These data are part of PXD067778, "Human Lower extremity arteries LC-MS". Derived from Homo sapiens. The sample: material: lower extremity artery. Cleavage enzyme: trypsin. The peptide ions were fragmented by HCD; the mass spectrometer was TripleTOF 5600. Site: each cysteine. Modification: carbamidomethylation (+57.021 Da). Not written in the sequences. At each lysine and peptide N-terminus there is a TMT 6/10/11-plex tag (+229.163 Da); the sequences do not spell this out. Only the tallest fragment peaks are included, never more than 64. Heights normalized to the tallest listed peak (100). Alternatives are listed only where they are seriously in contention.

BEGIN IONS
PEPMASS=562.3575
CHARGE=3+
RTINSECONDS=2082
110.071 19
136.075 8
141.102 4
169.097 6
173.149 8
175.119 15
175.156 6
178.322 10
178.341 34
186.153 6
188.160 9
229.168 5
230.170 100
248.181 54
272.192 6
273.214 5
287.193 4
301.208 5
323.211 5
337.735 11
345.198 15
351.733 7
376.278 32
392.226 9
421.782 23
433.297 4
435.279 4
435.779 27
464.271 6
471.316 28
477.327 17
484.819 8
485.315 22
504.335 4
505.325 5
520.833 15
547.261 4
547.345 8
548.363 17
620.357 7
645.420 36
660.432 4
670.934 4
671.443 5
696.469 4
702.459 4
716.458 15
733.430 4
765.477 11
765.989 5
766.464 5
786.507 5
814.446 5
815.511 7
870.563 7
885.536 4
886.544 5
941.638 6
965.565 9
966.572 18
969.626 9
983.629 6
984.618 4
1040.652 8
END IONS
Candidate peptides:
1) DKPAVAPATK (prob. 99%)
Mods: only the fixed ones
Molecular formula: C68[13C]12H136N15[15N]3O20
Explained intensity: 49%
Protein's organism: Homo sapiens
Labelled peaks:
- 230.170: tag ion
- 323.211: y4 2+
- 345.198: b1
- 351.733: b2 2+
- 376.278: y1
- 435.279: y7-NH3 2+
- 435.779: b4 2+
- 477.327: y2
- 485.315: b5 2+
- 520.833: b6 2+
- 548.363: y3
- 645.420: y4
- 670.934: y9 2+
- 702.459: b2
- 716.458: y5
- 815.511: y6
- 870.563: b4
- 886.544: y7
- 966.572: y8-NH3
- 969.626: b5
- 983.629: y8
- 1040.652: b6